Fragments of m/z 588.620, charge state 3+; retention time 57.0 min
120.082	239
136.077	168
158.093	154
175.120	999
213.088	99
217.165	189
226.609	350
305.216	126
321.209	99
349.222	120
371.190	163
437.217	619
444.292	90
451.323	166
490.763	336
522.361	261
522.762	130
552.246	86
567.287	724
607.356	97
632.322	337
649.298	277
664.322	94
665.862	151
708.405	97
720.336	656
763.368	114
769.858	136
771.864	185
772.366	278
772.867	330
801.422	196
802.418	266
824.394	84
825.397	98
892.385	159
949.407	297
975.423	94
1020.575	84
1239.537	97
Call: (+304.21)-RYTM(+15.99)GDAPDFDR (almost certain)
Modifications: a TMTpro tag on the N-terminus and oxidation on M4
Elemental formula: C69[13C]7H115N19[15N]2O25S
Explained intensity: 53%
Backbone bonds with an ion: 6 of 11
Measured neutral mass: 1762.838 Da
Residues the ladder does not order: R1-M4, G5-D6, F10-D11
Peak annotations:
- imm. F, 120.082
- imm. Y, 136.077
- y1-NH3, 158.093
- y1, 175.120
- int(PD), 213.088
- whole tag, 305.216
- y3, 437.217
- b6(2+), 522.762
- y4, 552.246
- precursor-CH4SO(3+), 567.287
- b2-NH3, 607.356
- y5, 649.298
- b9(2+), 664.322
- b3-NH3, 708.405
- y6, 720.336
- y8, 892.385
- y9-CH4SO, 975.423
- y11-CH4SO, 1239.537

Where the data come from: The sample is from Mus musculus. Recorded for this sample: run type: fraction series; material: neocortex; fraction: basic pH fraction 54. Proteins were cut into peptides with trypsin. The mass spectrometer used was Orbitrap Exploris 480, with HCD as the fragmentation method.